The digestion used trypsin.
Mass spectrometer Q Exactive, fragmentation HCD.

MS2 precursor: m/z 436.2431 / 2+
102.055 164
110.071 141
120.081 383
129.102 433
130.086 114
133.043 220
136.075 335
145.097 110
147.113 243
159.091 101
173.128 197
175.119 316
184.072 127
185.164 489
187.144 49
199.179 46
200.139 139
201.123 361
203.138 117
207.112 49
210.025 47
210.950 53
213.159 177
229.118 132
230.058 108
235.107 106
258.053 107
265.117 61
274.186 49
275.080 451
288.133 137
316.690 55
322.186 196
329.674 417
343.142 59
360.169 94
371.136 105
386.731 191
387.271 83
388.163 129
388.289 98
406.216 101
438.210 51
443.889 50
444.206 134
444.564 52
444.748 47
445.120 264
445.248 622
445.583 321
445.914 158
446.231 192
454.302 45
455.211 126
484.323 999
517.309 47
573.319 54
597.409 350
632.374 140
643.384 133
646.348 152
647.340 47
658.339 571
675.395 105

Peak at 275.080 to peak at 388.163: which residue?
gap=113.083; residue=leucine or isoleucine (L/I); residue mass=113.084

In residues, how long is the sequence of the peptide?
7 residues long.

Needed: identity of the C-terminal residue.
Arginine (R).

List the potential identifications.
C[Carbamidomethyl]NLPIVR (confidence 0.95)

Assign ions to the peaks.
  484.323 y4
  275.080 b2
  597.409 y5
  175.119 y1
  133.043 a1
  388.163 b3
  258.053 b2-NH3
  371.136 b3-NH3
  360.169 a3
  387.271 y3
  274.186 y2